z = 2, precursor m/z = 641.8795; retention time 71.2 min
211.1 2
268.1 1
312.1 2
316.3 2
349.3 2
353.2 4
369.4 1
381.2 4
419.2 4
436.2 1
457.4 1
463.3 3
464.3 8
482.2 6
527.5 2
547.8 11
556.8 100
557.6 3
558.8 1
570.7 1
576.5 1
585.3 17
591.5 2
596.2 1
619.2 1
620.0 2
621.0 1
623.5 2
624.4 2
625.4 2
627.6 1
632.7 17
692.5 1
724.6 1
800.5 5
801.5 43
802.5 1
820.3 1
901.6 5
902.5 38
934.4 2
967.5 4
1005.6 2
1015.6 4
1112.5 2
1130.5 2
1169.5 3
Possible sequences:
1. IGPITPLQFYK(+6.02) (0.99)
Modified residues: a heavy SILAC label on K11
Molecular formula: C57[13C]6H97N13O15
Theoretical neutral mass: 1281.7428 Da
Precursor error: +1.3 ppm
Bonds covered: 8 of 10
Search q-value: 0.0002
Source protein: Bleomycin hydrolase (Blmh, Q8R016)
Protein positions: 245-255
Precursor neutral mass: 1281.744 Da
Residues whose order the peaks leave open: P6-Q8
Assignments: 316.3 y2 | 463.3 y3 | 801.5 y6 | 902.5 y7 | 1015.6 y8 | 556.8 y9²⁺ | 1169.5 y10 | 585.3 y10²⁺ | 381.2 b4 | 482.2 b5 | 967.5 b9 | 1130.5 b10 | 547.8 y9-H2O²⁺ | 464.3 b5-H2O | 353.2 a4 | 632.7 parent-H2O²⁺

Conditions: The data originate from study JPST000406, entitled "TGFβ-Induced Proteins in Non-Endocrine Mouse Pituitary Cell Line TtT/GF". In terms of species, the sample is from Mus musculus. Sample conditions: strain: TtT/GF; material: cultured cells; silac mix: vehicle (light) and TGFβ (heavy); fraction: fraction 23. The proteins had been digested by trypsin. Note that the instrument was LTQ Orbitrap. Fragment tolerance: 0.5 m/z.